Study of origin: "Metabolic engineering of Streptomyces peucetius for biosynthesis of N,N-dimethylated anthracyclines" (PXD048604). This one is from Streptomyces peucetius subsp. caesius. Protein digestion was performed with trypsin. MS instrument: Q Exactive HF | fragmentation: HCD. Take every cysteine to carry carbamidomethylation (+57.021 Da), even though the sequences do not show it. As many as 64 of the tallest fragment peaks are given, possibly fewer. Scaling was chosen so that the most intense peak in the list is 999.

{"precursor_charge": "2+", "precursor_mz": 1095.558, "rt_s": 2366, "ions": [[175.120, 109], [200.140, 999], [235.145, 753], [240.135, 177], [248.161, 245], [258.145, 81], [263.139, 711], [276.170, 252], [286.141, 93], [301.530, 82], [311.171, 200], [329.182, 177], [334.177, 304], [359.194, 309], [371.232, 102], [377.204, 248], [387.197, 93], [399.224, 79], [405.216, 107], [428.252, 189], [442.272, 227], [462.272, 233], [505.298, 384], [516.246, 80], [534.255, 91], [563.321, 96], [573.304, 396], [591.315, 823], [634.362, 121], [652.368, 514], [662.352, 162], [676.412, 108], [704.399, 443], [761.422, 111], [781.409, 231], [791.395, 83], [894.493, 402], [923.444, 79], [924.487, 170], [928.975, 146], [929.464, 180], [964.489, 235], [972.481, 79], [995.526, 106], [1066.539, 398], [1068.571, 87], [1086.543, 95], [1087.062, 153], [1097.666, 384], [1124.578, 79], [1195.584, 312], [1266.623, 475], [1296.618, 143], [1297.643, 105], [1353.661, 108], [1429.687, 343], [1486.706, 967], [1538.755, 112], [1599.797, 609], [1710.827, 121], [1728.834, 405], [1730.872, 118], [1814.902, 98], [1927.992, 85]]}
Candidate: YVAKELGYAEGDIEFKETK - 99%
Modified residues: none; Chemical formula: C100H152N22O33; Intensity explained: 85%; Order not shown by the fragments: Y1-V2, G11-D12, T18-K19
Matched peaks: 248.16 -> y2, 377.20 -> y3, 505.30 -> y4, 652.37 -> y5, 781.41 -> y6, 894.49 -> y7, 1066.54 -> y9, 1195.58 -> y10, 1266.62 -> y11, 1429.69 -> y12, 1486.71 -> y13, 1599.80 -> y14, 1728.83 -> y15, 928.98 -> y16++, 964.49 -> y17++, 263.14 -> b2, 334.18 -> b3, 462.27 -> b4, 591.32 -> b5, 704.40 -> b6, 761.42 -> b7, 924.49 -> b8, 995.53 -> b9, 1124.58 -> b10, 1296.62 -> b12, 1538.76 -> b14, 359.19 -> y3-H2O, 634.36 -> y5-H2O, 791.40 -> y14-H2O++, 1710.83 -> y15-H2O, 573.30 -> b5-H2O, 235.15 -> a2, 563.32 -> a5, 1086.54 -> p-H2O++, 200.14 -> int AK, 240.14 -> int KE-H2O, 258.15 -> int KE, 276.17 -> int FK, 286.14 -> int GDI, 311.17 -> int AKE-H2O, 329.18 -> int AKE, 371.23 -> int KEL, 405.22 -> int EFK, 428.25 -> int VAKE, 534.26 -> int EFKE